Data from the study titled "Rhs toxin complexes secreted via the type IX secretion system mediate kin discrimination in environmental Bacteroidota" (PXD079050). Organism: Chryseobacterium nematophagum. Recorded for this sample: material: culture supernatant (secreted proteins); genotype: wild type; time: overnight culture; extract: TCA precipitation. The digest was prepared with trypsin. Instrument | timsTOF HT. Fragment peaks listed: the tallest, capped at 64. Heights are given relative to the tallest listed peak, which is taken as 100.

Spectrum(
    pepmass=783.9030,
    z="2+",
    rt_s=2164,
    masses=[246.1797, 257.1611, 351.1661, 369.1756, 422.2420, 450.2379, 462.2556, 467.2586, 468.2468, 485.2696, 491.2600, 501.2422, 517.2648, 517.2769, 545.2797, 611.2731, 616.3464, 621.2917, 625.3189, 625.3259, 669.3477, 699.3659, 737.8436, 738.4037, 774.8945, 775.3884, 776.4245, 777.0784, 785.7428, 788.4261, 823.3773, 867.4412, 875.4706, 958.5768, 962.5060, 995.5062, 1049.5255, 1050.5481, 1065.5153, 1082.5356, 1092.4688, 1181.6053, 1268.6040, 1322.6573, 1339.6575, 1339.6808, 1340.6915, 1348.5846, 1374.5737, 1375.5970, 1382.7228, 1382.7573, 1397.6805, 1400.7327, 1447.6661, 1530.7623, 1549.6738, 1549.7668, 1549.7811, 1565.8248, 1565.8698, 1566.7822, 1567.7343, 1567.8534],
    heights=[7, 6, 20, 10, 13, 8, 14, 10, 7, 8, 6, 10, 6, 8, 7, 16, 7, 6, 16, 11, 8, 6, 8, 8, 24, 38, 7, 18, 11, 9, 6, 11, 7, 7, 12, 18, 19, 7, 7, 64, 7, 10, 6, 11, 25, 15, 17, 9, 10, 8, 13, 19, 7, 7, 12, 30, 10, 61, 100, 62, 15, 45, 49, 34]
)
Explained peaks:
246.1797 y2 +VK
462.2556 y4 +TD
625.3189 y5 +Y
738.4037 y6 +L
867.4412 y7 +E
995.5062 y8 +Q
1082.5356 y9 +S
1181.6053 y10 +V
1339.6808 y12 +GT
485.2696 b5
1065.5153 y9-NH3
1322.6573 y12-NH3
369.1756 b4-NH3
467.2586 b5-H2O
468.2468 b5-NH3
257.1611 a3
774.8945 precursor-H2O²⁺
775.3884 precursor-NH3²⁺
1340.6915 y12 iso1
Putative IDs: {"QVGTVSQELYTDVK": "99%"}
Modifications: none | Molecular formula: C68H111N17O25 | Calculated monoisotopic mass: 1565.7937 Da | Precursor error: -1.4 ppm | Explained intensity: 28% | Cleavages seen: 9 of 13 | Precursor neutral mass: 1565.791 Da | Stretches of unproven order: Q1-V2, G3-T4, T11-D12, V13-K14